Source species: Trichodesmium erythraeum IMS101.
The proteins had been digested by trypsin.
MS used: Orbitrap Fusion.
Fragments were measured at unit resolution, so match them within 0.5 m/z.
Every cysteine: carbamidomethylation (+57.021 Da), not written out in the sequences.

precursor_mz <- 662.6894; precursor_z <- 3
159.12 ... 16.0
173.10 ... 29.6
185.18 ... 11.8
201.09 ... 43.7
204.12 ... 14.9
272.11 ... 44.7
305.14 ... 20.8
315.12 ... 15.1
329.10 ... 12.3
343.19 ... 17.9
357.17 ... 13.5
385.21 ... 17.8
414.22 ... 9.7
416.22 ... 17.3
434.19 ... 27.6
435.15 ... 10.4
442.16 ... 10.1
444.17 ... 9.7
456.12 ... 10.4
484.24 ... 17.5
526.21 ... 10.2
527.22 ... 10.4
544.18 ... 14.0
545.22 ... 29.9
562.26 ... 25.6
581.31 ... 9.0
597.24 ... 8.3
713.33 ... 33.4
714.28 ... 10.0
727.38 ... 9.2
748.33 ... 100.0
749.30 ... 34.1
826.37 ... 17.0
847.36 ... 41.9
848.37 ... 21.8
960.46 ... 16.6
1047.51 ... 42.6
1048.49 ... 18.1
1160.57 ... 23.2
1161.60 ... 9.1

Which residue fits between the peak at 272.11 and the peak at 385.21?
The two peaks differ by 113.10; this matches leucine or isoleucine (L/I), residue mass 113.08.

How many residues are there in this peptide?
Length: 18 residues.

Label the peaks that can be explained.
204.12 = y(2)+, 305.14 = y(3)+, 434.19 = y(4)+, 562.26 = y(5)+, 748.33 = y(6)+, 847.36 = y(7)+, 960.46 = y(8)+, 1047.51 = y(9)+, 1160.57 = y(10)+, 201.09 = b(2)+, 272.11 = b(3)+, 385.21 = b(4)+, 484.24 = b(5)+, 713.33 = b(7)+, 826.37 = b(8)+, 416.22 = y(4)-H2O+, 544.18 = y(5)-H2O+, 545.22 = y(5)-NH3+, 173.10 = a(2)+, 357.17 = a(4)+ or b(7)++, 581.31 = b(6)-NH3+ or y(10)++, 159.12 = immonium W, 435.15 = y(4)+ isotope, 714.28 = b(7)+ isotope, 749.30 = y(6)+ isotope, 848.37 = y(7)+ isotope, 1048.49 = y(9)+ isotope, 1161.60 = y(10)+ isotope

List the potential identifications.
AEALVNDILSLVWQETGK, probability 99%

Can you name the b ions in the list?
b2, b3, b4, b5, b7 and b8.

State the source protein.
Band 7 protein (Tery_0314, Q119N4), residues 357 to 374.

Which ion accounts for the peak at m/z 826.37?
Ion b(8)+ is the peak at m/z 826.37: the first 8 residues (AEALVNDI), charge 1+.

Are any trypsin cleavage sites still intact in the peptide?
Zero.